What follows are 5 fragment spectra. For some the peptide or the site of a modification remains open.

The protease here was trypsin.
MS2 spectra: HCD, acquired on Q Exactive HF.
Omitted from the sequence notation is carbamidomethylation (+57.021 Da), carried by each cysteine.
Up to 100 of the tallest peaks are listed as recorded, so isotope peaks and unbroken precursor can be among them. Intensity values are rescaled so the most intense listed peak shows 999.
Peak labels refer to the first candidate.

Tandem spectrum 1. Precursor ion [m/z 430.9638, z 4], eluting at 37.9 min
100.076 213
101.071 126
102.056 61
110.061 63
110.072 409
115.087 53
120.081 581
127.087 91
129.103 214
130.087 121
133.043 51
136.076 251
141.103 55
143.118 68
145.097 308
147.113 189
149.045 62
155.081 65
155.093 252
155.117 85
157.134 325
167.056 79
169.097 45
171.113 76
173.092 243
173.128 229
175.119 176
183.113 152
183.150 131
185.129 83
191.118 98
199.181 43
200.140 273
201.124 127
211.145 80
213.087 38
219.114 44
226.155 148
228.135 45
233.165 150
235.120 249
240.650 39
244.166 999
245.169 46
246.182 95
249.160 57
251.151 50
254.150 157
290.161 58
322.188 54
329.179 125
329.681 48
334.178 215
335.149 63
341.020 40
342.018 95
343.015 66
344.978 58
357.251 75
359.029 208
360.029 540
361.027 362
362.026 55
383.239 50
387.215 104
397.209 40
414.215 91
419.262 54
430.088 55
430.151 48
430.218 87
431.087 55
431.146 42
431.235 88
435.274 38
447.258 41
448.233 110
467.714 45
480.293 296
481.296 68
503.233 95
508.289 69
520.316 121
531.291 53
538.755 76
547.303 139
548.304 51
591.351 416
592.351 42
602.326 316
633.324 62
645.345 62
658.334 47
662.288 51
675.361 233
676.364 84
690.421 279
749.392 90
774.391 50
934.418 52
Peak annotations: y1 at 147.11 | y2 at 246.18 | y3 at 383.24 | y4 at 480.29 | y4(2+) at 240.65 | y1-H2O at 129.10 | y1-NH3 at 130.09 | immonium E at 102.06 | immonium H at 110.07 | y4 M+1 at 481.30
Putative peptide: VNDIM[Oxidation]HTGDEIPHVK
Confidence: 90%
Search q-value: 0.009
Residues the ladder does not order: V1-I11

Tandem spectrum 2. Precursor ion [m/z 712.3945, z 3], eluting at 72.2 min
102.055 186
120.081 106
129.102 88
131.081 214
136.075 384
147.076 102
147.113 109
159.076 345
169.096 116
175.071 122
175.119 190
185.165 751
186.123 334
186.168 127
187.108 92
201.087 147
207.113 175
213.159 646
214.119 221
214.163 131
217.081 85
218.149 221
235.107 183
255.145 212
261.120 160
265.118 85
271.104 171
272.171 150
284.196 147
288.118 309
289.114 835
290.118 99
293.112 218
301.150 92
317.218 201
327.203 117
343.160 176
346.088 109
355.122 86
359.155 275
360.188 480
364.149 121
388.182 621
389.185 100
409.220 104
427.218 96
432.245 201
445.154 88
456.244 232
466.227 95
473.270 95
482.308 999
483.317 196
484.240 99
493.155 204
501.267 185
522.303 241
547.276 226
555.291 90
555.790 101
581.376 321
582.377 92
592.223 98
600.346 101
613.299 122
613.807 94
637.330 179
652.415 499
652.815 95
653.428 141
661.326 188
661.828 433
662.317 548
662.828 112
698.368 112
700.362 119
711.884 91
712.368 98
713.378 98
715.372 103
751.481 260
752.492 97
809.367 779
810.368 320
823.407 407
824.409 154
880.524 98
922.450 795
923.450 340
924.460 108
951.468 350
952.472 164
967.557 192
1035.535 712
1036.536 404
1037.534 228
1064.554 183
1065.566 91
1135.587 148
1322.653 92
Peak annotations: y1 at 175.12 | y2 at 272.17 | y4 at 482.31 | y5 at 581.38 | y6 at 652.42 | y7 at 751.48 | y8 at 880.52 | y9 at 967.56 | b2 at 213.16 | b6 at 698.37 | y2-NH3 at 255.15 | a2 at 185.17 | immonium E at 102.06 | a2 M+1 at 186.17 | b2 M+1 at 214.16 | y5 M+1 at 582.38
Putative peptide: VIEDQLQAGTLSEVAVPLPR
Confidence: 99%
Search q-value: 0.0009
Residues the ladder does not order: V1-I2, E3-L6, Q7-L11, P17-L18

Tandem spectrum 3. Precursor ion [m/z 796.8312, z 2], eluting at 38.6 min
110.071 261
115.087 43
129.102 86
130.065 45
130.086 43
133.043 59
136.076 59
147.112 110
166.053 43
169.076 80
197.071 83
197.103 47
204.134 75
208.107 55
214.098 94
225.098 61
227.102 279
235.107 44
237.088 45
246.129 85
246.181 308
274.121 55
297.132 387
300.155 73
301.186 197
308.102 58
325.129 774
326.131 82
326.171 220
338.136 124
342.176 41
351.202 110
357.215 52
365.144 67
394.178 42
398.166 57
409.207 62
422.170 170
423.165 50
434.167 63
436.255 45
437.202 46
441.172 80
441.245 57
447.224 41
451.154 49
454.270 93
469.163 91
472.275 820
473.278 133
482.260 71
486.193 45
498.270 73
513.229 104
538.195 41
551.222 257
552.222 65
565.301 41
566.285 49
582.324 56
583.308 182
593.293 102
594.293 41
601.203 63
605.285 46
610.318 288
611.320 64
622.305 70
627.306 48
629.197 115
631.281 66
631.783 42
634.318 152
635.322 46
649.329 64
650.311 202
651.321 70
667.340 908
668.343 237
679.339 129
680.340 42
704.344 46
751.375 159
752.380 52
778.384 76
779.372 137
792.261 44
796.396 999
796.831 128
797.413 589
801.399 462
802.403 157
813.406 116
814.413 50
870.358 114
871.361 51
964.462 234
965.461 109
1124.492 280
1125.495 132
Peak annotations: y6 at 704.34 | y7 at 801.40 | y8 at 964.46 | y9 at 1124.49 | y10(2+) at 631.28 | b4 at 469.16 | b5 at 629.20 | b6 at 792.26 | b4-H2O at 451.15 | a4 at 441.17 | a5 at 601.20 | precursor(2+) at 796.83 | immonium H at 110.07 | immonium C(cam) at 133.04 | immonium Y at 136.08 | y10(2+) M+1 at 631.78 | y7 M+1 at 802.40 | y8 M+1 at 965.46 | y9 M+1 at 1125.50
Putative peptide: DESHCYPSGWQAR
Confidence: 99%
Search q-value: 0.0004
Residues the ladder does not order: D1-S3, S8-R13

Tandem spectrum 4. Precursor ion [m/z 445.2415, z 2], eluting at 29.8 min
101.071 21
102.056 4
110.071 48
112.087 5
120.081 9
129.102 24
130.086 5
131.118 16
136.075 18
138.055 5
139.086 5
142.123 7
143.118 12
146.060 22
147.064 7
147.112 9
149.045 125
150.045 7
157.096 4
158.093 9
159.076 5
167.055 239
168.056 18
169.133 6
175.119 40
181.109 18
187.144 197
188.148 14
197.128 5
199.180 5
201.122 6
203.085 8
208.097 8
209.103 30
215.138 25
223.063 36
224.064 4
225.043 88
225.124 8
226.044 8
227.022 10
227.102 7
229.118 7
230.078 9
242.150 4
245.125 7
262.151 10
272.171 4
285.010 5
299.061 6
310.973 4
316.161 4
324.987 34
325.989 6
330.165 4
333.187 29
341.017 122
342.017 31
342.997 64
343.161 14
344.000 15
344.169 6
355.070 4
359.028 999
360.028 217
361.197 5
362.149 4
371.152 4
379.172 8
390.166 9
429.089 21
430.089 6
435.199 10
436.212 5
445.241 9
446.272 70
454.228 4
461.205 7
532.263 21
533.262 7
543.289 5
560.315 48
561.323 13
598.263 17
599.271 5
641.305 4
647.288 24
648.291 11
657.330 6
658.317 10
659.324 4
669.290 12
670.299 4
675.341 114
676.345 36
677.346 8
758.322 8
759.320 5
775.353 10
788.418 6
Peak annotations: y1 at 175.12 | y2 at 262.15 | y3 at 333.19 | y5 at 560.32 | y6 at 675.34 | y7 at 788.42 | b2 at 215.14 | b3 at 330.17 | y1-NH3 at 158.09 | y2-NH3 at 245.13 | y3-NH3 at 316.16 | y5-NH3 at 543.29 | y6-H2O at 657.33 | y6-NH3 at 658.32 | b2-H2O at 197.13 | a2 at 187.14 | precursor(2+) at 445.24 | immonium R-NH3 at 112.09 | a2 M+1 at 188.15 | y5 M+1 at 561.32 | y6-NH3 M+1 at 659.32 | y6 M+1 at 676.35 | y6 M+2 at 677.35
Putative peptide: TLDNLASR
Confidence: 65%
Competing matches: ITDKQER (35%)
The evidence is split between these peptides.

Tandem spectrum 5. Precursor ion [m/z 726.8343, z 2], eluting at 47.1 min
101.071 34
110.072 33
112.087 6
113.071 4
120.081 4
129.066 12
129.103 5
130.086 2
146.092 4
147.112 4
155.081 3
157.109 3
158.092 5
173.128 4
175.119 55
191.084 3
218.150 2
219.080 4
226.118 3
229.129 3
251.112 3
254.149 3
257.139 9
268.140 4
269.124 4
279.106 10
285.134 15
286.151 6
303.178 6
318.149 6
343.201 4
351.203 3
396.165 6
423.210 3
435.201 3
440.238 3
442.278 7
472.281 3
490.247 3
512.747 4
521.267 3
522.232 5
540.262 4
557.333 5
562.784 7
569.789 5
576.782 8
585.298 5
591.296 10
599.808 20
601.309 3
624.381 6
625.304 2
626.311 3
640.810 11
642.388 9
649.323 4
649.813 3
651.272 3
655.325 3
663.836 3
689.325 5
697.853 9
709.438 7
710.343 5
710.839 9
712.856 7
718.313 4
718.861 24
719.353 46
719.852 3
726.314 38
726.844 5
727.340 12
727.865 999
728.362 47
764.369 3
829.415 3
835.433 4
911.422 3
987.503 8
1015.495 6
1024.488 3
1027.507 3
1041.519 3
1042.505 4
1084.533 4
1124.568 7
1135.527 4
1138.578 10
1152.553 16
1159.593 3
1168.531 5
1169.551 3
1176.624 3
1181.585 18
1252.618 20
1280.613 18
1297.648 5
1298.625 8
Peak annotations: y1 at 147.11 | y2 at 218.15 | y4 at 435.20 | y5 at 522.23 | y6 at 651.27 | y7 at 764.37 | y8 at 911.42 | y10 at 1168.53 | b2 at 285.13 | y1-H2O at 129.10 | y1-NH3 at 130.09 | b3-H2O at 396.17 | a2 at 257.14 | precursor-NH3(2+) at 718.31 | immonium Q at 101.07 | immonium H at 110.07 | immonium F at 120.08
Putative peptide: HFEQFIESGCAK
Confidence: 90%
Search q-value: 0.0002
Residues the ladder does not order: H1-F2, E3-Q4, G9-C10